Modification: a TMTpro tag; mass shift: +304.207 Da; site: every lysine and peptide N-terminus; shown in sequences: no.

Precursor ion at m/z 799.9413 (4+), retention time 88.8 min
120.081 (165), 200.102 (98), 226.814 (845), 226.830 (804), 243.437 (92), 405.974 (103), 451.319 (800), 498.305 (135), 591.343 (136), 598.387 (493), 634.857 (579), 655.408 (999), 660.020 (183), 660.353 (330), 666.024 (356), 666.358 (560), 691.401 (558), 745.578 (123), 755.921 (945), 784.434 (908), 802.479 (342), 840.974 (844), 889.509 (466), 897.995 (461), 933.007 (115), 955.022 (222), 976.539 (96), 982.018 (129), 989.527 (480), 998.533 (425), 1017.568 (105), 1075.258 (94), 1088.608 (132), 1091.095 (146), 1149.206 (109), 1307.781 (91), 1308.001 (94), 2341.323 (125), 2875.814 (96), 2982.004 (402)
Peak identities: 451.319: y1 +K, 598.387: y2 +F, 655.408: y3 +G, 802.479: y4 +F, 889.509: y5 +S, 1017.568: y6 +Q, 1088.608: y7 +A, 498.305: b3^2 +KEE, 591.343: b4^2 +W, 634.857: b5^2 +S, 691.401: b6^2 +L, 755.921: b7^2 +E, 784.434: b8^2 +G, 840.974: b9^2 +L, 897.995: b10^2 +N, 955.022: b11^2 +N, 998.533: b12^2 +S, 989.527: b12-H2O^2, 200.102: internal-AQ, 120.081: Imm-F
ID: KEEWSLEGLNNSLAQSFGFK, secure
Mods: only the fixed ones
Elemental formula: C127[13C]21H229N29[15N]6O42
Calculated mass: 3195.7386 Da
Mass error: -0.8 ppm
Share of listed intensity explained: 66%
Source protein: Protein translocase subunit SecA (secA, Q6MR29)
Neutral mass: 3195.736 Da
Residues the ladder does not order: K1-E3

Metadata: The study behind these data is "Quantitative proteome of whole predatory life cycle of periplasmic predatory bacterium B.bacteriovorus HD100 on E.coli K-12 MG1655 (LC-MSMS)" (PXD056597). Sample organism: Bdellovibrio bacteriovorus HD100. Recorded for this sample: strain: HD100 and K-12 MG1655; material: cell pellet; genotype: wild type; medium: Ca/HEPES buffer. The sample was digested using trypsin. Analysis was carried out on Orbitrap Fusion Lumos.